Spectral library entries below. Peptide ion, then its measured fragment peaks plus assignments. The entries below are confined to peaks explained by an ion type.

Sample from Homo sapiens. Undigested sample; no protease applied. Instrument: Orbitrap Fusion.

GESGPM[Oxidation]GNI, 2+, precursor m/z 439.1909
peak 102.054 I=254 "E immonium"
peak 132.102 I=274 "y1"
peak 159.077 I=1000 "a2"
peak 187.072 I=636 "b2"
peak 224.103 I=119 "SGP-H2O internal"
peak 242.114 I=233 "SGP internal"
peak 256.094 I=66 "b3-H2O"
peak 302.117 I=202 "GPM[Oxidation] internal"
peak 313.115 I=97 "b4-H2O"
peak 331.125 I=53 "b4"
peak 359.138 I=78 "GPM[Oxidation]G internal"
peak 389.149 I=192 "SGPM[Oxidation] internal"
peak 410.168 I=228 "b5-H2O"
peak 416.159 I=192 "PM[Oxidation]GN internal"
peak 483.257 I=74 "y5-CH4SO"
peak 511.216 I=115 "b6-CH4SO"
peak 547.257 I=98 "y5"
peak 557.202 I=63 "b6-H2O"
peak 575.214 I=61 "b6"
Estimated probability: 98%